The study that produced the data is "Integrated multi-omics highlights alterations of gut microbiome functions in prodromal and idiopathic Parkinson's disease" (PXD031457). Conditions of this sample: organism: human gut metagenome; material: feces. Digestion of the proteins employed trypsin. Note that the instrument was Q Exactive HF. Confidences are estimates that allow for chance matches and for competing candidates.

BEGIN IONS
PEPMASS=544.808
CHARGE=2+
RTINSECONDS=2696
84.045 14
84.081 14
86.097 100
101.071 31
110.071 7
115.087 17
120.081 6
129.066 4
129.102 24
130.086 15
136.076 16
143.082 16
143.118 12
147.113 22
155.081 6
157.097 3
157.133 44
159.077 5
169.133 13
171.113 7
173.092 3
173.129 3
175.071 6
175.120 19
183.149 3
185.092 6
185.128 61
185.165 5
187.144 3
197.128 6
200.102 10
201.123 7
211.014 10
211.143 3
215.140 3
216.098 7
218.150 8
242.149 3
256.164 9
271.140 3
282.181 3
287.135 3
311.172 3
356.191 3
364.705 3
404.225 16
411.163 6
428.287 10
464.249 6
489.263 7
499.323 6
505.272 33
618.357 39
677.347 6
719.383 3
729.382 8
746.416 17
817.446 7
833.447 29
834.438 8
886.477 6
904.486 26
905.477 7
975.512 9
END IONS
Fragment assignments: Q-NH3 immonium 84.045; L/I immonium 86.097; Q immonium 101.071; internal AA-CO 115.087; internal AA 143.082; internal TA-H2O 155.081; a2 157.133; internal AS 159.077; internal TA 173.092; y1 175.120; b2 185.128; internal LT-CO 187.144; internal LT-H2O 197.128; internal LT 215.140; internal SQ 216.098; internal QL 242.149; b3 256.164; internal ASQ 287.135; y7-H2O++ 364.705; y4 404.225; y5 505.272; y6 618.357; y7-NH3 729.382; y7 746.416; y8 833.447; y8 iso1 834.438; y9-H2O 886.477; y9 904.486; y9 iso1 905.477; y10 975.512
ID: LAASQLTGTAR [99%]
Mods: none | Formula: C45H81N15O16 | Backbone bonds with an ion: 8 of 10 | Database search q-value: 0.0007 | Measured neutral mass: 1087.601 Da